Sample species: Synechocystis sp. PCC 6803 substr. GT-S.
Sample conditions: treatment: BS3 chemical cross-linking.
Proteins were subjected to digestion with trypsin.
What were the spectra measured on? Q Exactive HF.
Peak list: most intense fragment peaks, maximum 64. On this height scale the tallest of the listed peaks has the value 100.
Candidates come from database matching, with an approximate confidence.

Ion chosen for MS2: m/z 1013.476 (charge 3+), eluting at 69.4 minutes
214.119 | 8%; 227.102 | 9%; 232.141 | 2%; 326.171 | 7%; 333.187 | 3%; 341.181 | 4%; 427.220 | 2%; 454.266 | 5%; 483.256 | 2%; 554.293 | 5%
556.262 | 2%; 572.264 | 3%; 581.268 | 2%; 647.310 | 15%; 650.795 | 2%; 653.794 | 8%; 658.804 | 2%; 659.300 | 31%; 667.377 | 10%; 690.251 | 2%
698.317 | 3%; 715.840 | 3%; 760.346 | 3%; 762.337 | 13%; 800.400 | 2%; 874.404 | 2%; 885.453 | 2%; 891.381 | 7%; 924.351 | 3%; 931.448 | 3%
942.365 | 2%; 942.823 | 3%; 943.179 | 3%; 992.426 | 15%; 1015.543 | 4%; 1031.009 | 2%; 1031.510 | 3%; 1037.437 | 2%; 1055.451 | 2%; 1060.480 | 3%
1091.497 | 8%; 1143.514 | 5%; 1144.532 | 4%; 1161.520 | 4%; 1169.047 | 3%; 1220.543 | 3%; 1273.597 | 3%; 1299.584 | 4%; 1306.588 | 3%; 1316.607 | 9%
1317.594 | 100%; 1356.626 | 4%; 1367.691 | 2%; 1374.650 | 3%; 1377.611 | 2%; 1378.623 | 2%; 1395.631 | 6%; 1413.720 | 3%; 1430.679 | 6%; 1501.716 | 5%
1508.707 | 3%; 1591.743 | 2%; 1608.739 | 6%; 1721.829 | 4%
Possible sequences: {"NVPTAAISMGAMETYAIPEVTEN[Deamidated]GQETGR": "firm"}
Elemental formula: C127H204N34O48S2
Explained intensity: 73%
Backbone bonds with an ion: 18 of 28
Species: Synechocystis sp.
Measured neutral mass: 3037.406 Da
Order taken from the database: N1-V2, P3-A5, S8-M9, G10-E13, G24-E26, G28-R29
Explained peaks: 214.119 [b(2)]; 227.102 [internal PE]; 232.141 [y(2)]; 326.171 [internal PEV]; 333.187 [y(3)]; 341.181 [internal PTAA]; 427.220 [internal PEVT]; 454.266 [internal PTAAI]; 483.256 [b(5)]; 554.293 [b(6)]; 556.262 [internal PEVTE]; 647.310 [y(6)]; 659.300 [y(12)++]; 667.377 [b(7)]; 715.840 [y(13)++]; 762.337 [y(7)]; 874.404 [y(16)-H2O++]; 885.453 [b(9)]; 891.381 [y(8)]; 992.426 [y(9)]; 1091.497 [y(10)]; 1220.543 [y(11)]; 1273.597 [b(13)]; 1299.584 [y(12)-H2O]; 1317.594 [y(12)]; 1356.626 [b(14)-H2O]; 1374.650 [b(14)]; 1430.679 [y(13)]; 1501.716 [y(14)]; 1608.739 [b(16)]; 1721.829 [b(17)]